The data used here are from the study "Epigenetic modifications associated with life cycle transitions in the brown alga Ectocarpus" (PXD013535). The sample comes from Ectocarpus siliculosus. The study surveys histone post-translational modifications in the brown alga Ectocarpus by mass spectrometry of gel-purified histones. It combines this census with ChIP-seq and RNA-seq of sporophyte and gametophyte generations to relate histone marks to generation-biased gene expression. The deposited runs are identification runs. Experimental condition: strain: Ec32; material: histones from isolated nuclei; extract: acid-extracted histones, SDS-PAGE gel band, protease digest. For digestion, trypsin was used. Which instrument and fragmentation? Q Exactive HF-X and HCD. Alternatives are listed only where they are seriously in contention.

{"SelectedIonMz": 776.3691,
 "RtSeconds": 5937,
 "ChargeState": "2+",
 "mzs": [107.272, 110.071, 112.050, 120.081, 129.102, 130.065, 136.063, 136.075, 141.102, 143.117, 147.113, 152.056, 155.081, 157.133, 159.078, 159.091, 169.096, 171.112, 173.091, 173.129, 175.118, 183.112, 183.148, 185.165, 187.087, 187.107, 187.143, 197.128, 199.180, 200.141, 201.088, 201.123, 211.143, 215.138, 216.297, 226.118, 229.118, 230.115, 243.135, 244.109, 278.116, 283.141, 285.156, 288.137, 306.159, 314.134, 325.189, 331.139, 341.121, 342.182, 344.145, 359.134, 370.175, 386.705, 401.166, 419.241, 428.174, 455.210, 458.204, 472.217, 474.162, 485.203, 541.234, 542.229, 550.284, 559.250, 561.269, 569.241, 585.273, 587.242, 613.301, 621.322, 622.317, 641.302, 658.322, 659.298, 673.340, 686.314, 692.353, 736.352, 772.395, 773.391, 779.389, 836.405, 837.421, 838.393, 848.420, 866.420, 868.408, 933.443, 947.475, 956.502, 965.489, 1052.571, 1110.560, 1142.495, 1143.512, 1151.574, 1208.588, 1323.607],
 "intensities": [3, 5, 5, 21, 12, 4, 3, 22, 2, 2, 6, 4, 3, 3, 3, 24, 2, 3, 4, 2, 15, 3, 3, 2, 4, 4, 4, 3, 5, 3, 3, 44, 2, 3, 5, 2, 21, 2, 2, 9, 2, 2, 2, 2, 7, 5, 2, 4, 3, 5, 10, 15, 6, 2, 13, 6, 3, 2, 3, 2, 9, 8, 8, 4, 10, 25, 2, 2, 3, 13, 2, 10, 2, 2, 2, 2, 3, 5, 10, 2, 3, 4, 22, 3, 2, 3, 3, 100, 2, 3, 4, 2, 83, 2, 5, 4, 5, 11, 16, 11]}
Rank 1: DLDGWVSSAAMLMR
How sure: 99%
Other possibilities: n/a
Formula: C66H106N18O21S2 | Calculated monoisotopic mass: 1550.7221 Da | Share of listed intensity explained: 64% | Backbone bonds with an ion: 12 of 13 | Protein's organism: Ectocarpus siliculosus | Measured neutral mass: 1550.724 Da | Stretches of unproven order: D1-L2
Assignments:
175.118: y1
306.159: y2
419.241: y3
550.284: y4
621.322: y5
692.353: y6
779.389: y7
866.420: y8
965.489: y9
1151.574: y10
1208.588: y11
1323.607: y12
229.118: b2
344.145: b3
401.166: b4
587.242: b5
686.314: b6
947.475: y9-H2O
201.123: a2
559.250: a5
658.322: a6
159.078: int. SA
169.096: int. VS-H2O
187.107: int. VS
230.115: int. SAA
244.109: int. GW
359.134: int. DGW
458.204: int. DGWV
472.217: int. LDGW
159.091: immonium W